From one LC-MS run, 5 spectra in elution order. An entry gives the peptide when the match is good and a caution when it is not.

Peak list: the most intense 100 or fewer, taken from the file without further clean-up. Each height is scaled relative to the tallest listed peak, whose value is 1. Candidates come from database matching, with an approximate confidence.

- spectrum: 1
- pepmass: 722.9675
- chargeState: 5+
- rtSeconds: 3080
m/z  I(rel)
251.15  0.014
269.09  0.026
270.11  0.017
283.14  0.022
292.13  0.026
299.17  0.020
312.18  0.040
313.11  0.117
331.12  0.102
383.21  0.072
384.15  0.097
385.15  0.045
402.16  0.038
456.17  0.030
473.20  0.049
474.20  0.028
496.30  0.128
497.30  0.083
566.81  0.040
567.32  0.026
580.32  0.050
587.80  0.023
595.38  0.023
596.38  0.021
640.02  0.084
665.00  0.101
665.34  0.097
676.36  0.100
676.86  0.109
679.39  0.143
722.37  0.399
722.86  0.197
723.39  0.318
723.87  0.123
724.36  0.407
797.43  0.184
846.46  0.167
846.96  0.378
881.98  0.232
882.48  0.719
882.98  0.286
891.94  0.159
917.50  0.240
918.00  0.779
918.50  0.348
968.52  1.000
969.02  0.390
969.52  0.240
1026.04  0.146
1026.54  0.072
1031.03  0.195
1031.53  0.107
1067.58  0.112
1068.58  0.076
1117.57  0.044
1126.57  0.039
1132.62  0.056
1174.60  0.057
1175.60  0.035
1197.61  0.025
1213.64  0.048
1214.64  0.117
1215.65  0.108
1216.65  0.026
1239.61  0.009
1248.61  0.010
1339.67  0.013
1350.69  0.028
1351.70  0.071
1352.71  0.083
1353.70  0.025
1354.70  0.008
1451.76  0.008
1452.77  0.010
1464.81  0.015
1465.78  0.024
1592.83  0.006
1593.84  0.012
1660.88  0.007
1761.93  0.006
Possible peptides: no confident match
Seems to contain ions of: NDTAAVQLHFVSGNNVLAHR, 3+, precursor 721.71. Ions: 312.18: y(2) | 331.12: b(3) | 383.21: y(3) | 402.16: b(4) | 473.20: b(5) | 496.30: y(4) | 1213.64: y(11) | 1350.69: y(12)

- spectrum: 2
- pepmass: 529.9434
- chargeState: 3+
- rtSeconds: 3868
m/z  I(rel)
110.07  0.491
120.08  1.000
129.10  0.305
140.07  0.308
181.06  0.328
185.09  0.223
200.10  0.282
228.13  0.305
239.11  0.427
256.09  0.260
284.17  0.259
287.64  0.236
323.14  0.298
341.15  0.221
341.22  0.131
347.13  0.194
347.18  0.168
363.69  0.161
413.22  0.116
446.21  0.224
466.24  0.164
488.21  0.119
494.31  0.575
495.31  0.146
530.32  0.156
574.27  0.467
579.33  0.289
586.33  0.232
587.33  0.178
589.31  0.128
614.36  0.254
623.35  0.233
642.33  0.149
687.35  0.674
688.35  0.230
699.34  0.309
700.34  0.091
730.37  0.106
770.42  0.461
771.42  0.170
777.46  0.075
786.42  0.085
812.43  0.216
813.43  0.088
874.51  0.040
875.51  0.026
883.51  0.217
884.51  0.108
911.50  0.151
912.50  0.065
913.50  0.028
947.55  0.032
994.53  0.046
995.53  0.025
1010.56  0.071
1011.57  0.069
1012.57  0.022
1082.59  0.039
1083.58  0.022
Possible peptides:
  ETQFAQIFEPLHK, 98%
Molecular formula: C74H110N18O21; Share of listed intensity explained: 35%; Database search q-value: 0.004; Protein match: Sister chromatid cohesion protein PDS5 homolog B (Pds5b, Q4VA53)
Assigned peaks: 120.08: immonium F | 494.31: y(4) | 110.07: immonium H | 770.42: y(6) | 129.10: y(1)-H2O | 284.17: y(2) | 623.35: y(5) | 341.15: b(3)-H2O | 883.51: y(7) | 771.42: y(6) M+1 | 495.31: y(4) M+1 | 488.21: b(4)-H2O | 884.51: y(7) M+1 | 994.53: y(8)-NH3 | 1082.59: y(9) | 995.53: y(8)-NH3 M+1

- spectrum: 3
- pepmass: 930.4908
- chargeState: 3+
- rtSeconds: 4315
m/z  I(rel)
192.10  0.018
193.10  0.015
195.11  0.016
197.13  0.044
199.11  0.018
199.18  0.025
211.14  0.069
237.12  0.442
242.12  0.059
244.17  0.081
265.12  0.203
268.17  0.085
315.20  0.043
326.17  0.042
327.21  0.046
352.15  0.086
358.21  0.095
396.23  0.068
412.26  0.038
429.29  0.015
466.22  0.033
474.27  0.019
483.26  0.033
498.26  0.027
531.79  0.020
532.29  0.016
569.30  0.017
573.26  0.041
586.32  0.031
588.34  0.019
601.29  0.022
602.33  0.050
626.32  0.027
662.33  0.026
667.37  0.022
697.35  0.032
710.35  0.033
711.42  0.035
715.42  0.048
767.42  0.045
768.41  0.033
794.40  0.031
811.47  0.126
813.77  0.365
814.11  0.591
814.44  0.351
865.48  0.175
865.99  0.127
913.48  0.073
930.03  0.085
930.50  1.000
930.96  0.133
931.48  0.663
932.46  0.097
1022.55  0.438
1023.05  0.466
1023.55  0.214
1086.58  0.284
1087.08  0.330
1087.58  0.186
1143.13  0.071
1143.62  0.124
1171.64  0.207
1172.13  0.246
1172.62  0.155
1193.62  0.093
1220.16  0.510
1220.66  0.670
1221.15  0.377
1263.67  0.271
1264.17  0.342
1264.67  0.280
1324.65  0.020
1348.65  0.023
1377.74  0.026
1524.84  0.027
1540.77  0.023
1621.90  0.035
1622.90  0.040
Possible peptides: unidentified

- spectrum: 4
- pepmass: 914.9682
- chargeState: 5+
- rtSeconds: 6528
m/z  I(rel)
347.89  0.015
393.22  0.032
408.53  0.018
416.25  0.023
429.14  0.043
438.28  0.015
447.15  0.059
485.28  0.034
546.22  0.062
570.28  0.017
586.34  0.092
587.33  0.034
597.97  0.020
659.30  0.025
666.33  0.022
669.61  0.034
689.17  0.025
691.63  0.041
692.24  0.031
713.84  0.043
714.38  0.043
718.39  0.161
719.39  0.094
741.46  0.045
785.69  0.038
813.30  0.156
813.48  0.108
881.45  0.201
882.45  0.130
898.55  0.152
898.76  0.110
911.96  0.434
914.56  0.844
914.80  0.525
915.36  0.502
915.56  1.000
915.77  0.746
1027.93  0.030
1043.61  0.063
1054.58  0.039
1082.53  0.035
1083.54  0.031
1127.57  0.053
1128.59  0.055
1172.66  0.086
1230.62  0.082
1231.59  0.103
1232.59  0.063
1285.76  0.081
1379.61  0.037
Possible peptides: none found

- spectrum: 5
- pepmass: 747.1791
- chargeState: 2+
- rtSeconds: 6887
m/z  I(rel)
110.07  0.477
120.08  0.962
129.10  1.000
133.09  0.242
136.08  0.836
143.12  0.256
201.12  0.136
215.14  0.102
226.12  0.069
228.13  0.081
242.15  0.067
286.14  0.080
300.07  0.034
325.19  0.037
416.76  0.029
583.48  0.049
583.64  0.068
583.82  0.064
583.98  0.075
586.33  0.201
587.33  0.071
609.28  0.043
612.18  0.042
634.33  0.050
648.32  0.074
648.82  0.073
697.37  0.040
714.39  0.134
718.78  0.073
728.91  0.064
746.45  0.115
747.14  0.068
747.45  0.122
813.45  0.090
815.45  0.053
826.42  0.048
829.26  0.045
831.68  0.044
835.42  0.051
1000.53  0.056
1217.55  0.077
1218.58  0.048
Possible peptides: unknown

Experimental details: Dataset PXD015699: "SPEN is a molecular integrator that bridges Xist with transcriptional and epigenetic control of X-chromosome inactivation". Origin (species): Mus musculus. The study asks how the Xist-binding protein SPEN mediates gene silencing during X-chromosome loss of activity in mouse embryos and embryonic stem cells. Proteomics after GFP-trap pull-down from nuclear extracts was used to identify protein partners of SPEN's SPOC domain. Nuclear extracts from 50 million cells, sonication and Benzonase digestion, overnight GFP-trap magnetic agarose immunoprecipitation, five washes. Experimental condition: material: nuclear extract; extract: GFP-trap immunoprecipitate. The protein sample was treated with trypsin for digestion. The peptide ions were fragmented by HCD; the mass spectrometer was Q Exactive HF-X.